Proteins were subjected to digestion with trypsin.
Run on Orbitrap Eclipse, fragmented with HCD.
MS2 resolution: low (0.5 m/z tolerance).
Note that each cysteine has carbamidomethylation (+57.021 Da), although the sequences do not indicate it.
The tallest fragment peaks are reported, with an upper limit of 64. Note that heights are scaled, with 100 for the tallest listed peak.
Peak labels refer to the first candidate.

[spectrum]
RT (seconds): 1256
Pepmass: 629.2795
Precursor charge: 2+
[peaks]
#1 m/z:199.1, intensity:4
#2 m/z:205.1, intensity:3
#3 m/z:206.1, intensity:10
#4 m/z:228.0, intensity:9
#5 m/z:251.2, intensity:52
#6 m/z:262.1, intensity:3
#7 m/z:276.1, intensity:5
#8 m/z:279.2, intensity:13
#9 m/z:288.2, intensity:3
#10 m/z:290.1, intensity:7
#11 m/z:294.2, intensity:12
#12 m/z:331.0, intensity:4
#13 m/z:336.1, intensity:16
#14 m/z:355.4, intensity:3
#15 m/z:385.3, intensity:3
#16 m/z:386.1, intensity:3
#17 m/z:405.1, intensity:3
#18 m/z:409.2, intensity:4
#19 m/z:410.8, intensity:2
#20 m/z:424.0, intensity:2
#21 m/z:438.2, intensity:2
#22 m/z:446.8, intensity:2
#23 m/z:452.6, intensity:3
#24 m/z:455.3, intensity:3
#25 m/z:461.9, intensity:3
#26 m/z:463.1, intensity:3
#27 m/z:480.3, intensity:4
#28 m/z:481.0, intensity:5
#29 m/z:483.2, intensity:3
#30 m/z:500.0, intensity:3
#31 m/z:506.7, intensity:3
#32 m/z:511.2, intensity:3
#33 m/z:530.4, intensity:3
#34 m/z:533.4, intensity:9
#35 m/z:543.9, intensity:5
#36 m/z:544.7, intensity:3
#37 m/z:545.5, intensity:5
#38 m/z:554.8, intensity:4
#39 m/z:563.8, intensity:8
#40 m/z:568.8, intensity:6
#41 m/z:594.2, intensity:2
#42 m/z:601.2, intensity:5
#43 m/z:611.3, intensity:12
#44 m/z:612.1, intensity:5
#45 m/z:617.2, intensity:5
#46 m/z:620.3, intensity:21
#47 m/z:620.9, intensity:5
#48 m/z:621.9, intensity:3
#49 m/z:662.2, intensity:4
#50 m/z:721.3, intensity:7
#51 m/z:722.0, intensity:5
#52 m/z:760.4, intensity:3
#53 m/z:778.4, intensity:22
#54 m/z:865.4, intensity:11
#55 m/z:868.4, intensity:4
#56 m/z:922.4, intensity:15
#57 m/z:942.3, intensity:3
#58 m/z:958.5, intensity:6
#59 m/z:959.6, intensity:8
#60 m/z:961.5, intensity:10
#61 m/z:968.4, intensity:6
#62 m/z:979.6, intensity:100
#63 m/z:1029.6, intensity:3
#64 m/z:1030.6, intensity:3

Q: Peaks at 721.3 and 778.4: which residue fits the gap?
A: Here the gap is 57.1, a match for glycine (G) with its residue mass of 57.0.

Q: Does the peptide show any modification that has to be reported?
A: No, there is none to report.

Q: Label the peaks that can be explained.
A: 251.2 [a2], 279.2 [b2], 290.1 [y3], 336.1 [b3], 480.3 [b5], 533.4 [y5 or b11++], 563.8 [y12++], 721.3 [y7], 760.4 [y8-H2O], 778.4 [y8], 865.4 [y9], 922.4 [y10], 961.5 [y11-H2O], 968.4 [b10], 979.6 [y11]

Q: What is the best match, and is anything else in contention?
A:
1. MFGGSGTSSRPSS [confident, 99%]

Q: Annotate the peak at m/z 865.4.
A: The m/z 865.4 peak is y9, meaning the last 9 residues (SGTSSRPSS), charge 1+.

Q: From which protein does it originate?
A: Vimentin (Vim, P20152), residues 14 to 26.